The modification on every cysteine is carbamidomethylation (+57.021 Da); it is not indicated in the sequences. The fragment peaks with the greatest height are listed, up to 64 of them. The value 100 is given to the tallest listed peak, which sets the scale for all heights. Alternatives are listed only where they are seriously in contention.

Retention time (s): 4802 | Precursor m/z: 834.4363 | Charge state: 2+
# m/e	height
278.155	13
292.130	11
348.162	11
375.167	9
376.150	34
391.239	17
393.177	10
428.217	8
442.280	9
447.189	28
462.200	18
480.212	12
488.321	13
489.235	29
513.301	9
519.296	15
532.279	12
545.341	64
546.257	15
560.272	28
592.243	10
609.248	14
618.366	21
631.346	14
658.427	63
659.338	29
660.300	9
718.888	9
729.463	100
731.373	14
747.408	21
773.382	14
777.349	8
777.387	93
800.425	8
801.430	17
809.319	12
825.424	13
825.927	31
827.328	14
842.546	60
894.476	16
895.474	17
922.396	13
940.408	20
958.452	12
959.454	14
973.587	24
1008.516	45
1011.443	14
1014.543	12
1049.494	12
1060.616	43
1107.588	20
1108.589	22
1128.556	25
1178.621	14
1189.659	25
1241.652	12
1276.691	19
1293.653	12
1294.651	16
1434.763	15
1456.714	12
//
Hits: {"LPYDAVNFEVQLMK via the M+1 peak": 0.90}
Modified residues: none
Elemental formula: C77H119N17O22S
Intensity explained: 45%
Backbone bonds with an ion: 12 of 13
Neutral mass: 1666.858 Da (M+1 peak)
Stretches of unproven order: M13-K14
Assignments:
* 278.16 = y2
* 376.15 = int(PYD)
* 391.24 = y3
* 447.19 = int(PYDA)
* 489.24 = b4
* 519.30 = y4
* 532.28 = a5
* 546.26 = int(PYDAV)
* 560.27 = b5
* 618.37 = y5
* 631.35 = a6
* 659.34 = b6
* 660.30 = int(PYDAVN)
* 747.41 = y6
* 773.38 = b7
* 777.39 = y13^2+
* 825.42 = parent-NH3^2+
* 825.93 = parent-NH3^2+ isotope
* 894.48 = y7
* 895.47 = y7 isotope
* 1008.52 = y8
* 1049.49 = b9
* 1107.59 = y9
* 1108.59 = y9 isotope
* 1178.62 = y10
* 1293.65 = y11
* 1294.65 = y11 isotope
* 1456.71 = y12

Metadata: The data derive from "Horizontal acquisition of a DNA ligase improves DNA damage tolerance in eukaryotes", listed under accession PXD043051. This one is from Adineta vaga. Sample conditions: material: whole animal soluble protein extract. Proteolysis was carried out with trypsin. Measured on timsTOF Pro.